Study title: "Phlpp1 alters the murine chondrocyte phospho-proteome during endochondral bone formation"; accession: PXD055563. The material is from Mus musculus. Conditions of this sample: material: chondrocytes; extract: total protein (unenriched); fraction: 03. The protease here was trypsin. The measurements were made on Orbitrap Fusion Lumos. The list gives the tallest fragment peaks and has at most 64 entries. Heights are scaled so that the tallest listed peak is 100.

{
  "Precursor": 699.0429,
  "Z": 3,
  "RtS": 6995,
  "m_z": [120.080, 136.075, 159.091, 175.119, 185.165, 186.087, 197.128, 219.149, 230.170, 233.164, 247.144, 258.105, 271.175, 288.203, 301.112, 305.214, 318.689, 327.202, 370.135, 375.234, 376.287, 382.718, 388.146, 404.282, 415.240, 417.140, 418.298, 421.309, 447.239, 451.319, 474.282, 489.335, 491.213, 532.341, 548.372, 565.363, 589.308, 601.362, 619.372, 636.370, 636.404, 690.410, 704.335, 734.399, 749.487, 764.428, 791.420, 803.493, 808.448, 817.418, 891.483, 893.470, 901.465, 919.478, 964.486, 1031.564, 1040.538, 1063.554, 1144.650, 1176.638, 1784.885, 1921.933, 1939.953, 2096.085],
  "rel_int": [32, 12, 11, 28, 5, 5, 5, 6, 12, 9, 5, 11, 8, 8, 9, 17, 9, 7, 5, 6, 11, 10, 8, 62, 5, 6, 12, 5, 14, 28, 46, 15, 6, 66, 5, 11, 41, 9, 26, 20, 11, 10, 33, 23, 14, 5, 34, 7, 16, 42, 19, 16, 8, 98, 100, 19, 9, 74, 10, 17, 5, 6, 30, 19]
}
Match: (tmtpro)-VQSDGQIVFIDDWIR (secure)
Mods: a TMTpro tag on the N-terminus
Molecular formula: C89[13C]7H148N22[15N]2O28
Error: -0.1 ppm
Intensity explained: 69%
Cleavages seen: 14 of 14
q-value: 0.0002
Protein match: ATP-dependent RNA helicase A (Dhx9, O70133)
Neutral mass: 2094.107 Da
Order taken from the database: none
Interpreted peaks: immonium F 120.080; immonium W 159.091; y1 175.119; GQ internal 186.087; VF-CO internal 219.149; VF internal 247.144; y2-NH3 271.175; y2 288.203; DGQ internal 301.112; whole tag 305.214; a1 376.287; QSDG internal 388.146; b1 404.282; DDW internal 417.140; y3 474.282; FIDD internal 491.213; b2 532.341; y4 589.308; b3-H2O 601.362; b3 619.372; y5 704.335; b4 734.399; b5 791.420; y6 817.418; a6 891.483; b6-H2O 901.465; b6 919.478; y7 964.486; y8 1063.554; y9 1176.638